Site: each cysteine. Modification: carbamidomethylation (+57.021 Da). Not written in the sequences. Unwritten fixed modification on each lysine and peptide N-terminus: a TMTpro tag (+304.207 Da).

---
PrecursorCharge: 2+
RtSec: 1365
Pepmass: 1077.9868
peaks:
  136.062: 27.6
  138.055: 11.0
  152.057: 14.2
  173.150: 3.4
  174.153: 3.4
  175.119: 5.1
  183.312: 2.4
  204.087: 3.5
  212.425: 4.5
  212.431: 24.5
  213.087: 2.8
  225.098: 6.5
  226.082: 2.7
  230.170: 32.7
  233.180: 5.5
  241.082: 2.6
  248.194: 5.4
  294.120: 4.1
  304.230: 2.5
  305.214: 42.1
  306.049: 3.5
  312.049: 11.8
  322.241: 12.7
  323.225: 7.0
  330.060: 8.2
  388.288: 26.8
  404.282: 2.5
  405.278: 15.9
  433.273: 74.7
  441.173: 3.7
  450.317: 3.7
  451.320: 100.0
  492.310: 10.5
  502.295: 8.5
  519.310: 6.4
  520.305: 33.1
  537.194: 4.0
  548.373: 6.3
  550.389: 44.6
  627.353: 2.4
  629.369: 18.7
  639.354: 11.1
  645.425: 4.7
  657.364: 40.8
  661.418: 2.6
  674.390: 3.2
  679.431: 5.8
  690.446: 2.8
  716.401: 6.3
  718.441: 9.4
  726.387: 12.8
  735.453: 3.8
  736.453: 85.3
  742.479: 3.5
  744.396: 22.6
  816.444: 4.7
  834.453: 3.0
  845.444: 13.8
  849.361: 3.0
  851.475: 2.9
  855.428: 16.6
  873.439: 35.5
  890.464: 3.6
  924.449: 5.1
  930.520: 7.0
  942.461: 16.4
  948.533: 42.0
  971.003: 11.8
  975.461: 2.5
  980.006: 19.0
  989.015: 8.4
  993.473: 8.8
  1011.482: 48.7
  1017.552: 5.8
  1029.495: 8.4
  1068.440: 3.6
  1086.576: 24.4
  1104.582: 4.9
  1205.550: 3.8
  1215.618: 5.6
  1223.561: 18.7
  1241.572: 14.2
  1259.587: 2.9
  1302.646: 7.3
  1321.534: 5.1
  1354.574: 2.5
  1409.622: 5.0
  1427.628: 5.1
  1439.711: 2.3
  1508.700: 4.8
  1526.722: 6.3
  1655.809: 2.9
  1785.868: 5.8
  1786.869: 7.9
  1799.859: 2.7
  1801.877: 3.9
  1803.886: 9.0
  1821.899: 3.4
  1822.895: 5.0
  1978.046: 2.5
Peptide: QSHSES[+79.9663]S[+79.9663]PDGEVK, confident, 98%
Mods: phosphorylation on S6 and phosphorylation on S7 | Error: +2.9 ppm | Share of listed intensity explained: 56% | Backbone bonds with an ion: 11 of 12 | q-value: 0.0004 | Source protein: Serine/arginine repetitive matrix protein 2 (Srrm2, Q8BTI8) | Taxon: Mus musculus | Precursor neutral mass: 2153.959 Da
Fragment assignments: 451.32 -> y1+ | 736.45 -> y4+ | 433.27 -> b1+ | 550.39 -> y2+ | 305.21 -> intact tag | 948.53 -> y6+ | 657.36 -> b3+ | 873.44 -> b5+ | 520.31 -> b2+ | 744.40 -> b4+ | 629.37 -> a3+ | 855.43 -> b5-H2O+ | 942.46 -> b6-H3PO4+ | 405.28 -> a1+ | 845.44 -> a5+ | 726.39 -> b4-H2O+ | 639.35 -> b3-H2O+ | 492.31 -> a2+ | 718.44 -> y4-H2O+ | 502.30 -> b2-H2O+ | 930.52 -> y6-H2O+ | 225.10 -> int. SH | 716.40 -> a4+ | 1017.55 -> y7-H3PO4+ | 679.43 -> y3+ | 1321.53 -> b9-H3PO4+ | 441.17 -> int. SHSE | 834.45 -> y5-NH3+ | 851.48 -> y5+ | 213.09 -> int. PD | 661.42 -> y3-H2O+

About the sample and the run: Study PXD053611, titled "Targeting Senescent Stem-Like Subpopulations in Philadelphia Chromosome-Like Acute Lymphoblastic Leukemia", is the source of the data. The sample was obtained from Mus musculus. Conditions of this sample: run type: fraction series; material: leukemia cells from xenograft; health: CRLF2-rearranged Ph-like B-cell acute lymphoblastic leukemia; treatment: ruxolitinib in vivo; extract: TiO2 phosphopeptide enrichment; mixed channels: ruxolitinib 0, 3, 7, 28, 56 days in two xenograft models; fraction: 12. Protease used: trypsin. Setup: Q Exactive HF, HCD.